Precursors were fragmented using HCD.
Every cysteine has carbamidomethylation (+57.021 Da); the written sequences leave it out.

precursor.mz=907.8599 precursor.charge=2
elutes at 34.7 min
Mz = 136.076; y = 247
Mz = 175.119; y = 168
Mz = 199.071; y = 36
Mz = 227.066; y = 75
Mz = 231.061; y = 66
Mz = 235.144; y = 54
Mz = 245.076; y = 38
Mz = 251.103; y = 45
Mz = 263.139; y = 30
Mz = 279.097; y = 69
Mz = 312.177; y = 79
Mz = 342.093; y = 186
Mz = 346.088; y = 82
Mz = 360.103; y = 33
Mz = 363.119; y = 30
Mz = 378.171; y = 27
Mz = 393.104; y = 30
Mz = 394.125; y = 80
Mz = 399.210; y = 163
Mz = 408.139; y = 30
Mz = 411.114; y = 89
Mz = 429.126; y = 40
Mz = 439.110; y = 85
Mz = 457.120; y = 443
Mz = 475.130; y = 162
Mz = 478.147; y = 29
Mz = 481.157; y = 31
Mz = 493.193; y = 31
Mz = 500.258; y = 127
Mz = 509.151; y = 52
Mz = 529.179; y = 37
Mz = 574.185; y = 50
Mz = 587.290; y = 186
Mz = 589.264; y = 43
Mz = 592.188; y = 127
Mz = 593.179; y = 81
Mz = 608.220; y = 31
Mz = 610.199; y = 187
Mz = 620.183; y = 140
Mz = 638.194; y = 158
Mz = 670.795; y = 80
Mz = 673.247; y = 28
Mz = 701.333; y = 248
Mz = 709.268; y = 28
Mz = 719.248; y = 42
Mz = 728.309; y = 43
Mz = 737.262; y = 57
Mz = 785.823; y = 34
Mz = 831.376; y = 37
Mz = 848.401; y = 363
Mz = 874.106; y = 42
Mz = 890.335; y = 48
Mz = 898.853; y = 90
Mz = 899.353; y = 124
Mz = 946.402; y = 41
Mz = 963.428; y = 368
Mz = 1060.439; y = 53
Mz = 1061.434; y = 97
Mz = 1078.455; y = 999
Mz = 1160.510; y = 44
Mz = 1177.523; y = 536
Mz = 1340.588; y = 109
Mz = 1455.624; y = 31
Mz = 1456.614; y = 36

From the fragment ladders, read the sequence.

The precursor's neutral mass is 1813.705 Da, given m/z 907.8599 and charge 2+.

y ions in order from the C-terminus, measured from water plus a proton (19.018):
y1 175.119: +156.101 = R
y2 312.177: +137.058 = H
y3 399.210: +87.033 = S
y4 500.258: +101.048 = T
y5 587.290: +87.032 = S
y6 701.333: +114.043 = N
y7 848.401: +147.068 = F
y8 963.428: +115.027 = D
y9 1078.455: +115.027 = D
y10 1177.523: +99.068 = V
y11 1340.588: +163.065 = Y
y12 1455.624: +115.036 = D
Going from the last y ion to the whole peptide (MH+): 359.09 = unidentified residues

Reading from the N-terminal end, the b series starts at a proton (1.007):
b2 245.076: +244.069 = perhaps D + E, or M(+15.99) + P (order unknown)
b3 360.103: +115.027 = D
b4 475.130: +115.027 = D
b5 638.194: +163.064 = Y
b6 737.262: +99.068 = V

Sequence with mass gaps: <244.069>DDYVDDFNSTSHR.

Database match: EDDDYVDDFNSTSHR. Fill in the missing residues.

244.069: ED, 244.070 by calculation
Peptide mass: 1813.703 Da (calculated).

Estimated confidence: 0.99
Interpreted peaks: 136.08 is immonium Y | 175.12 is y1 | 227.07 is b2-H2O | 231.06 is DD internal | 235.14 is YV-CO internal | 245.08 is b2 | 251.10 is DY-CO internal | 263.14 is YV internal | 279.10 is DY internal | 312.18 is y2 | 342.09 is b3-H2O | 346.09 is DDD internal | 360.10 is b3 | 394.13 is DDY internal | 399.21 is y3 | 457.12 is b4-H2O | 475.13 is b4 | 493.19 is DDYV internal | 500.26 is y4 | 509.15 is DDDY internal | 587.29 is y5 | 589.26 is y10^2 | 610.20 is a5 | 620.18 is b5-H2O | 638.19 is b5 | 670.80 is y11^2 | 701.33 is y6 | 709.27 is a6 | 719.25 is b6-H2O | 728.31 is y12^2 | 737.26 is b6 | 785.82 is y13^2 | 831.38 is y7-NH3 | 848.40 is y7 | 898.85 is precursor-H2O^2 | 899.35 is precursor-NH3^2 | 946.40 is y8-NH3 | 963.43 is y8 | 1060.44 is y9-H2O | 1061.43 is y9-NH3 | 1078.46 is y9 | 1177.52 is y10 | 1340.59 is y11 | 1455.62 is y12